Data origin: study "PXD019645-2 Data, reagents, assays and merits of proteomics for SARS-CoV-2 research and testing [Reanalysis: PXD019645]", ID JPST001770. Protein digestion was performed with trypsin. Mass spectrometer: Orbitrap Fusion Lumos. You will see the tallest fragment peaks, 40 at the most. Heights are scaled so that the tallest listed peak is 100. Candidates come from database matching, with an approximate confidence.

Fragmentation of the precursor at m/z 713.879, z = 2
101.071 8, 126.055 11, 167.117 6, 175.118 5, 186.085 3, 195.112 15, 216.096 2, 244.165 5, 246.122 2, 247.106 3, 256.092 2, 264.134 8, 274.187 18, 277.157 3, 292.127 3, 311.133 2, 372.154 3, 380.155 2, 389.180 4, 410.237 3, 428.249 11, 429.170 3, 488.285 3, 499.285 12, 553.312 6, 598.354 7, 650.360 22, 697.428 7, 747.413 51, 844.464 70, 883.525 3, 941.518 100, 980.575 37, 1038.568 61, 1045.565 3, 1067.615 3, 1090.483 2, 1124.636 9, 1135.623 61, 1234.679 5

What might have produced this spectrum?
SSQGSPSVVVAPSPK [0.99]

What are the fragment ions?
y2 244.165, y4 428.249, y5 499.285, y6 598.354, y7 697.428, y9 883.525, y10 980.575, y11 1067.615, y12 1124.636, y4-H2O 410.237, y13-H2O 1234.679, b5-H2O 429.170, Q immonium 101.071

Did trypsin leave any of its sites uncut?
No.